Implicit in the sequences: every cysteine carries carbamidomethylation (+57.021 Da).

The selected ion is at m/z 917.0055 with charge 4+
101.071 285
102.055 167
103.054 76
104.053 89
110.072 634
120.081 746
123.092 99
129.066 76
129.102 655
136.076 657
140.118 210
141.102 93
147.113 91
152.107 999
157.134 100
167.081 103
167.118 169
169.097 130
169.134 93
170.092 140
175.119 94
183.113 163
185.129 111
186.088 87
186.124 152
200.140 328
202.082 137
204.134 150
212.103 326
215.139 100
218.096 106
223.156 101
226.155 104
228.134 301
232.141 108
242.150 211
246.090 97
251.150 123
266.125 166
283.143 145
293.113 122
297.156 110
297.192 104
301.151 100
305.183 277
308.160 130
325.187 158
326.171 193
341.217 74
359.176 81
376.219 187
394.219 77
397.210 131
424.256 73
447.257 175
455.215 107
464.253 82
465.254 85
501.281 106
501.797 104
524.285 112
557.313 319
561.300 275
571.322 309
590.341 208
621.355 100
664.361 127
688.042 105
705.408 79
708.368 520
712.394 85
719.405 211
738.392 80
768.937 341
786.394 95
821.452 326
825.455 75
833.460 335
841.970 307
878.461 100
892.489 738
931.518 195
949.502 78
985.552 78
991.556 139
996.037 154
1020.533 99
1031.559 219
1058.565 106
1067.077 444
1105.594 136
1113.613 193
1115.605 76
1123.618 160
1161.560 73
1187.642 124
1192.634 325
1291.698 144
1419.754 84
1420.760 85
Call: HQKPVPALNQPGGIVEK(cr)EAAIQVSNVAIFNAATGK (prob. 0.99)
Modified residues: crotonylation on K17
Elemental formula: C164H266N46O49
Monoisotopic mass: 3663.9737 Da
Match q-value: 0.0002
Source protein: Large ribosomal subunit protein uL24 (rplX, P60625)
Location: 45-79
Measured neutral mass: 3663.993 Da
Stretches of unproven order: H1-Q2, P4-V5, P6-N9, P11-I14
Identified fragments:
101.071: Q immonium
102.055: E immonium
110.072: H immonium
120.081: F immonium
129.102: y1-H2O
141.102: PA-CO internal
147.113: y1
157.134: AL-CO internal
169.097: PA internal
185.129: AL internal
186.088: NA internal
186.124: y2-H2O
200.140: LN-CO internal
202.082: SN internal
204.134: y2
212.103: PGG internal
226.155: KP internal
228.134: LN internal
242.150: IQ internal
266.125: b2
301.151: VSN internal
305.183: y3
308.160: EK(cr)-H2O internal
325.187: PGGI internal
326.171: EK(cr) internal
341.217: IQV internal
376.219: y4
394.219: b3
397.210: K(cr)EA internal
424.256: PGGIV internal
447.257: y5
455.215: EK(cr)E internal
524.285: PALNQ internal
557.313: b10^2+
561.300: y6
590.341: b5
664.361: b18^3+
688.042: b19^3+
708.368: y7
719.405: b14^2+
768.937: b15^2+
821.452: y8
833.460: b16^2+
892.489: y9
931.518: b17^2+
985.552: b9
991.556: y10
996.037: b18^2+
1031.559: b19^2+
1058.565: b20-NH3^2+
1067.077: b20^2+
1105.594: y11
1113.613: b10
1123.618: b21^2+
1187.642: b22^2+
1192.634: y12
1291.698: y13
1419.754: y14
1420.760: b14-NH3

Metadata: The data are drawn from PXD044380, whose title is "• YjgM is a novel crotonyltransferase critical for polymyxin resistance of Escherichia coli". The origin of the sample is Escherichia coli. Experimental condition: material: whole-cell protein; genotype: wild type; extract: crotonyl-lysine peptide enrichment. Proteins were cut into peptides with trypsin. Setup: Q Exactive, HCD.